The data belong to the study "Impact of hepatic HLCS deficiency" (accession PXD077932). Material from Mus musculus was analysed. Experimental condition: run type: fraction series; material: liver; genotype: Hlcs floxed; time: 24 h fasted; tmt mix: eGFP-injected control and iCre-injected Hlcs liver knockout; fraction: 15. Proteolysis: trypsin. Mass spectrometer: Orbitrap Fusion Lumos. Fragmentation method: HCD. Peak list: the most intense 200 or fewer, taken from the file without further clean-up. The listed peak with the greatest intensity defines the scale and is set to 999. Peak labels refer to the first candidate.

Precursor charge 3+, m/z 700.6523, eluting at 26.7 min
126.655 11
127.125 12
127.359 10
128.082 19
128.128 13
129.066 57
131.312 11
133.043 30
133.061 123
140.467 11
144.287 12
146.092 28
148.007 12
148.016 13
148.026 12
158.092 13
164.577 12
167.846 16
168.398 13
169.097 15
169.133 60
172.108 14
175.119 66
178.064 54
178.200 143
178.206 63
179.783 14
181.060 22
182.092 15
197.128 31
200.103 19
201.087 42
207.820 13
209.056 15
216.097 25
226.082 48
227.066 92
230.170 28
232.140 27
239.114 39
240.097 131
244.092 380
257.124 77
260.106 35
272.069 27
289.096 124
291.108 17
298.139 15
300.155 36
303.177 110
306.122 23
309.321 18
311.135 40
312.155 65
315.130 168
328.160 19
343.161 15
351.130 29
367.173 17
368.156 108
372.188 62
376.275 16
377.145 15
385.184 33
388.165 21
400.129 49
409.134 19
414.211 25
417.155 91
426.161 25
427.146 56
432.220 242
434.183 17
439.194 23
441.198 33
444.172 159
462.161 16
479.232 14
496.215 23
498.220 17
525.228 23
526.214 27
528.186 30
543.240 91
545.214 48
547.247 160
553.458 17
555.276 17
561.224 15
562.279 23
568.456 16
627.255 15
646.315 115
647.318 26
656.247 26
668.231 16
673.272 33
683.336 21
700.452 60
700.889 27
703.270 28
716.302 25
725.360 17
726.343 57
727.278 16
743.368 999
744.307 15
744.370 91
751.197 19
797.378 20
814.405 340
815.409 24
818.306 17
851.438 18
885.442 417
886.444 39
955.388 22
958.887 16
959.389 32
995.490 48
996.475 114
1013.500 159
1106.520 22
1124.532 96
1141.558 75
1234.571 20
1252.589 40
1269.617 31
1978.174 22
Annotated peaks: 175.119 -> y_1 +R, 232.140 -> y_2 +G, 303.177 -> y_3 +A, 432.220 -> y_4 +E, 547.247 -> y_5 +D, 646.315 -> y_6 +V, 743.368 -> y_7 +P, 372.188 -> y_7^2+, 814.405 -> y_8 +A, 885.442 -> y_9 +A, 1013.500 -> y_10 +Q, 1141.558 -> y_11 +Q, 1269.617 -> y_12 +Q, 244.092 -> b_2 +DQ, 315.130 -> b_3 +A, 444.172 -> b_4 +E, 543.240 -> b_5 +V, 703.270 -> b_6 +C(+57.02), 959.389 -> b_8 +QQ, 158.092 -> y_1-NH3, 414.211 -> y_4-H2O, 725.360 -> y_7-H2O, 726.343 -> y_7-NH3, 797.378 -> y_8-NH3, 995.490 -> y_10-H2O, 996.475 -> y_10-NH3, 1124.532 -> y_11-NH3, 562.279 -> y_11-H2O^2+, 1252.589 -> y_12-NH3, 226.082 -> b_2-H2O, 227.066 -> b_2-NH3, 426.161 -> b_4-H2O, 427.146 -> b_4-NH3, 525.228 -> b_5-H2O, 526.214 -> b_5-NH3, 216.097 -> a_2, 129.066 -> internal AG, 169.097 -> internal AP, 169.133 -> internal PV-CO, 172.108 -> internal QA-CO, 197.128 -> internal PV, 200.103 -> internal QA, 201.087 -> internal AE, 257.124 -> internal QQ, 260.106 -> internal VC(+57.02), 289.096 -> internal C(+57.02)Q, 300.155 -> internal AEV, 312.155 -> internal PVD, 328.160 -> internal QQA, 385.184 -> internal QQQ, 388.165 -> internal VC(+57.02)Q, 417.155 -> internal C(+57.02)QQ, 441.198 -> internal PVDE, 545.214 -> internal C(+57.02)QQQ, 133.043 -> imm C(cam), 127.125 -> reporter ion, 128.128 -> reporter ion, 647.318 -> y_6 iso1, 744.370 -> y_7 iso1, 815.409 -> y_8 iso1, 886.444 -> y_9 iso1
Best hit: DQAEVC(+57.02)QQQQAAPVDEAGR (0.99)
PTMs: carbamidomethylation on C6
Elemental formula: C83H134N28O34S
Monoisotopic mass: 2098.9338 Da
Bond coverage: 17 of 18
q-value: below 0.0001
Protein match: Spectrin alpha chain, erythrocytic 1 (Spta1, P08032)
Protein's organism: Mus musculus
Precursor neutral mass: 2098.935 Da
Residues the ladder does not order: D1-Q2